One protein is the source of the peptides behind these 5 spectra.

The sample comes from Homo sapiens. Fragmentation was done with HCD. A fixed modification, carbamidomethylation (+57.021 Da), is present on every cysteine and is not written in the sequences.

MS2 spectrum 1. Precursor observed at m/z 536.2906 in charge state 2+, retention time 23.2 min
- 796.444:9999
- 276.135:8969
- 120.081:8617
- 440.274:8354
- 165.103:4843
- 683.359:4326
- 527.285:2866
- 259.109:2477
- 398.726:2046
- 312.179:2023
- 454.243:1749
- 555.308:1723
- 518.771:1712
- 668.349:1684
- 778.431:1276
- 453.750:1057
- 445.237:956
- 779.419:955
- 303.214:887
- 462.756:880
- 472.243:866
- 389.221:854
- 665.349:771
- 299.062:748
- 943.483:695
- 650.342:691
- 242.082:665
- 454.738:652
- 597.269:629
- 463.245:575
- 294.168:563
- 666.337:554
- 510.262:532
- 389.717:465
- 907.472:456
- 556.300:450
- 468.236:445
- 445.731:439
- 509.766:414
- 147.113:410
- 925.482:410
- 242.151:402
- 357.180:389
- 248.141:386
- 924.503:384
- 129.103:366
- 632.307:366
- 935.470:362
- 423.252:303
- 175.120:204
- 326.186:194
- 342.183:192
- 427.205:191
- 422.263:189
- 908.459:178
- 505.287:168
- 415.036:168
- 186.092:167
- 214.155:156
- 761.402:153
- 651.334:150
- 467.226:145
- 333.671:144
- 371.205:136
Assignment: FQLQDHRK
Probability: 99%
Fragment matches:
120.081,imm F
129.103,y1-18
147.113,y1
214.155,internal-QL-28
242.151,internal-QL
248.141,a2
259.109,b2-17
276.135,b2
294.168,internal-HR
303.214,y2
333.671,y5-17^2
342.183,y5^2
357.180,internal-LQD
371.205,b3-18
389.221,b3
389.717,y6-18^2
398.726,y6^2
422.263,y3-18
423.252,y3-17
440.274,y3
453.750,y7-18^2
454.243,y7-17^2
462.756,y7^2
527.285,precursor-18^2
555.308,y4
632.307,b5
665.349,y5-18
666.337,y5-17
683.359,y5
778.431,y6-18
779.419,y6-17
796.444,y6
907.472,y7-17
924.503,y7

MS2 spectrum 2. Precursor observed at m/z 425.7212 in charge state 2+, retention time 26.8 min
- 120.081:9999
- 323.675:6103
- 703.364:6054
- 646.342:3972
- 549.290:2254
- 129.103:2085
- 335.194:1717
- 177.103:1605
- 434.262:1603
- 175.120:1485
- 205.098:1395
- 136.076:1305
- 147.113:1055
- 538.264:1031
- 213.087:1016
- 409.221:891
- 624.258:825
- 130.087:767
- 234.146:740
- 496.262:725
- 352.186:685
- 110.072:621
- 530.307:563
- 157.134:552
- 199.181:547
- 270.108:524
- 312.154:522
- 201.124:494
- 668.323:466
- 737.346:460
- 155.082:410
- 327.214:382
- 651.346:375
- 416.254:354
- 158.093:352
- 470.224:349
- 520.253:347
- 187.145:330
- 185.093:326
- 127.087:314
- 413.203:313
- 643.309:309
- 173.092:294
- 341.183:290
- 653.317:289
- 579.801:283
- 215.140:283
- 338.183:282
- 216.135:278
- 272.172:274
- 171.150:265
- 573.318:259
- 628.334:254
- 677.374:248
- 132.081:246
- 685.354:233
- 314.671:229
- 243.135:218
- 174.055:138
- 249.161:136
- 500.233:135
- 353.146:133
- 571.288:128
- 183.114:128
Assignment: FGPDVTSK
Probability: 99%
Fragment matches:
120.081,imm F
127.087,internal-GP-28
129.103,y1-18
130.087,y1-17
147.113,y1
155.082,internal-GP
177.103,a2
183.114,internal-VT-18
185.093,internal-PD-28
201.124,internal-VT
205.098,b2
213.087,internal-PD
216.135,y2-18
234.146,y2
270.108,internal-GPD
312.154,internal-PDV
314.671,y6-18^2
323.675,y6^2
335.194,y3
352.186,y7^2
413.203,internal-PDVT
416.254,y4-18
434.262,y4
500.233,internal-PDVTS
549.290,y5
628.334,y6-18
646.342,y6
685.354,y7-18
703.364,y7

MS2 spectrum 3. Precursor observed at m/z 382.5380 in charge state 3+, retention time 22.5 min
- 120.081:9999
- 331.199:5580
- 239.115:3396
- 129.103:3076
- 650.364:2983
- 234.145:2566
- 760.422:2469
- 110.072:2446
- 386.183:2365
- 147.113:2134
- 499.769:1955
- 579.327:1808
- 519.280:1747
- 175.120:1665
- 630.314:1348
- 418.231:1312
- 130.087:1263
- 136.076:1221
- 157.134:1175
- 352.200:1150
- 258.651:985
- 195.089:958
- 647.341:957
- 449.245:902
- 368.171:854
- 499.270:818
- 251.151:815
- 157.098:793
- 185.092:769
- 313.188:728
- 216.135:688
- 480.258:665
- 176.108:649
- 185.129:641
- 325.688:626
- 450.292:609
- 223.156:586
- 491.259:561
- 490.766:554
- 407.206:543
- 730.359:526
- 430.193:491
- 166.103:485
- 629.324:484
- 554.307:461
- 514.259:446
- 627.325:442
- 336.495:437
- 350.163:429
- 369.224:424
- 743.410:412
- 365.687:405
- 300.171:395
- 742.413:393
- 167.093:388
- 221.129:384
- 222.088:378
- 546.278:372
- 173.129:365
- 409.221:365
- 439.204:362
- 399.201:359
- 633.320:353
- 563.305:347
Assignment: FTHIQTSPSK
Probability: 99%
Fragment matches:
110.072,imm H
120.081,imm F
129.103,y1-18
130.087,y1-17
147.113,y1
157.098,y3-18^2
166.103,y3^2
185.092,internal-SP
216.135,y2-18
221.129,a2
223.156,internal-HI-28
234.145,y2
239.115,internal-TH
251.151,internal-HI
313.188,y3-18
331.199,y3
352.200,internal-THI
368.171,b3-18
386.183,b3
399.201,b7-18^2
418.231,y4
449.245,y8^2
480.258,internal-THIQ
490.766,y9-18^2
491.259,y9-17^2
499.270,b4
499.769,y9^2
519.280,y5
627.325,b5
629.324,y6-18
630.314,y6-17
647.341,y6
742.413,y7-18
760.422,y7

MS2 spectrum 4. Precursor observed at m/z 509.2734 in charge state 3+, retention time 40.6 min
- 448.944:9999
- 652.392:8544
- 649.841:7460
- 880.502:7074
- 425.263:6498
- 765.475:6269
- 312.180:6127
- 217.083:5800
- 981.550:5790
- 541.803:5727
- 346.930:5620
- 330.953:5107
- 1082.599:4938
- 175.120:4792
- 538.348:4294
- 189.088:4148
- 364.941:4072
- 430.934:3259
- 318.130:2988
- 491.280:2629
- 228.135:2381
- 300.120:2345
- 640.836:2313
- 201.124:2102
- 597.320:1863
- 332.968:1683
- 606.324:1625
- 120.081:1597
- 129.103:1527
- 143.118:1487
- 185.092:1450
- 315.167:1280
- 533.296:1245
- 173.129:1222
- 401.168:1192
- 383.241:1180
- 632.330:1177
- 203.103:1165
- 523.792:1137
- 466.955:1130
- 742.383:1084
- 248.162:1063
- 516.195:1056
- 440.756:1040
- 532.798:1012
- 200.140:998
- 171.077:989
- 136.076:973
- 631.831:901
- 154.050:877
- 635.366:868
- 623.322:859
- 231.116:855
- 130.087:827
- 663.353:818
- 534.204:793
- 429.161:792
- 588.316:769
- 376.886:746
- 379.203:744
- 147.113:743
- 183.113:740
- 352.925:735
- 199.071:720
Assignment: GGISETTDLNLLHR
Probability: 99%
Fragment matches:
173.129,internal-IS-28
175.120,y1
183.113,internal-IS-18
185.092,internal-TT-18
189.088,internal-SE-28
199.071,internal-SE-18
200.140,a3
201.124,internal-IS
203.103,internal-TT
217.083,internal-SE
228.135,b3
300.120,internal-SET-18
312.180,y2
315.167,b4
318.130,internal-SET
383.241,y6^2
425.263,y3
440.756,y7^2
491.280,y8^2
532.798,y9-18^2
533.296,y9-18^2 13C
538.348,y4
541.803,y9^2
597.320,y10-18^2
606.324,y10^2
635.366,y5-17
640.836,y11-18^2
649.841,y11^2
652.392,y5
765.475,y6
880.502,y7
981.550,y8
1082.599,y9

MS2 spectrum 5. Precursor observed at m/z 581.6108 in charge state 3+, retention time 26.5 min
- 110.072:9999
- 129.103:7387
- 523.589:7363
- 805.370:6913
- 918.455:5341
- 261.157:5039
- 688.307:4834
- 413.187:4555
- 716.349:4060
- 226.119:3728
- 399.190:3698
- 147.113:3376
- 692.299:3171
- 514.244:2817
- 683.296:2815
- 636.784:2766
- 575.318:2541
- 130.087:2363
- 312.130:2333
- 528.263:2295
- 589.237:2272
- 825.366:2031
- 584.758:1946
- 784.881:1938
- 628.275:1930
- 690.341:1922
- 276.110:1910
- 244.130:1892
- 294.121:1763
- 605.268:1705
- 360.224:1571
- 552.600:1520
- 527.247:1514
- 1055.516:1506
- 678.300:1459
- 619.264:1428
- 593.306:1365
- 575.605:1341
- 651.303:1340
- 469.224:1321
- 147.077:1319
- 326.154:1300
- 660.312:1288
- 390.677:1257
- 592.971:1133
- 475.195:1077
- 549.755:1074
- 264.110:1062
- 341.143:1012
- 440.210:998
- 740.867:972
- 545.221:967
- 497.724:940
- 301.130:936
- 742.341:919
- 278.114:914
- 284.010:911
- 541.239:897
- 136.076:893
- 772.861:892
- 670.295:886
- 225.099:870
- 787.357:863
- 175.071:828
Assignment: SSHYNVHIDDSQVNK
Probability: 99%
Fragment matches:
110.072,imm H
129.103,y1-18
130.087,y1-17
136.076,imm Y
147.077,a2
147.113,y1
175.071,b2
225.099,internal-SH
244.130,y2-17
261.157,y2
278.114,internal-YN
294.121,b3-18
301.130,internal-HY
312.130,b3
360.224,y3
413.187,b7^2
475.195,b4
514.244,internal-HYNV
523.589,y13^3
527.247,b9^2
528.263,y9^2
552.600,y14^3
575.318,y5
575.605,precursor-18^3
584.758,b10^2
589.237,b5
619.264,b11-18^2
628.275,b11^2
660.312,a6
670.295,b6-18
683.296,b12-18^2
688.307,b6
690.341,y6
692.299,b12^2
716.349,y12^2
784.881,y13^2
787.357,y7-18
805.370,y7
825.366,b7
918.455,y8
1055.516,y9

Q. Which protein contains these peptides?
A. Serine/threonine-protein phosphatase with EF-hands 1 (PPEF1, O14829).

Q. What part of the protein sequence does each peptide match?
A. FTHIQTSPSK (156-165), GGISETTDLNLLHR (286-299), FGPDVTSK (382-389), FQLQDHRK (492-499), SSHYNVHIDDSQVNK (599-613).

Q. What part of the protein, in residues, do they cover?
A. The sequence coverage is 55 of 653 residues, equal to 8%.